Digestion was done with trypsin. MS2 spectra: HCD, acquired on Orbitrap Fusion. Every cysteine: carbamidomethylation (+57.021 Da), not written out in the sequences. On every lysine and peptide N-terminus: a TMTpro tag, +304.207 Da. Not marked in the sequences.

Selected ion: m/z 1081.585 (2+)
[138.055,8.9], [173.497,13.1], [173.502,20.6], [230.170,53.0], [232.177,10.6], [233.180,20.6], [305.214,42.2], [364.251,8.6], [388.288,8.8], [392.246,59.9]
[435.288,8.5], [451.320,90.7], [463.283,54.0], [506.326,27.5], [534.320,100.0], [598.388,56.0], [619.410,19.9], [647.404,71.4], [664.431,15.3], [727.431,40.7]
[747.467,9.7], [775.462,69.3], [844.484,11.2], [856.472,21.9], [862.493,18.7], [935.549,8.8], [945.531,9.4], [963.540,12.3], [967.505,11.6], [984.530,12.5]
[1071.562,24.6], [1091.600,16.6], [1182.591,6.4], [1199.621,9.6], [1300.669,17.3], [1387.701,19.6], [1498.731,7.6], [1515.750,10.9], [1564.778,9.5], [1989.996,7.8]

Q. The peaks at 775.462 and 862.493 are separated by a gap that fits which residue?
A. The spacing of 87.031 matches serine (S), whose residue mass is 87.032.

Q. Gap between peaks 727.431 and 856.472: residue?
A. The residue matching the gap of 129.041 is glutamate (E), residue mass 129.043.

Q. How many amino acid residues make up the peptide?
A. It has 14 residues.

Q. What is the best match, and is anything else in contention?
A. SAALQSTQSQEEFK (prob. 0.99)

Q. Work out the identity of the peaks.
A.
305.214,whole tag
364.251,a(1)
392.246,b(1)
435.288,a(2)
451.320,y(1)
463.283,b(2)
506.326,a(3)
534.320,b(3)
598.388,y(2)
619.410,a(4)
647.404,b(4)
727.431,y(3)
747.467,a(5)
775.462,b(5)
844.484,b(6)-H2O
856.472,y(4)
862.493,b(6)
935.549,a(7)
945.531,b(7)-H2O
963.540,b(7)
967.505,y(5)-NH3
984.530,y(5)
1071.562,y(6)
1091.600,b(8)
1182.591,y(7)-NH3
1199.621,y(7)
1300.669,y(8)
1387.701,y(9)
1498.731,y(10)-NH3
1515.750,y(10)
1564.778,b(12)

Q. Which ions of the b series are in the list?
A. b1, b2, b3, b4, b5, b6, b7, b8 and b12.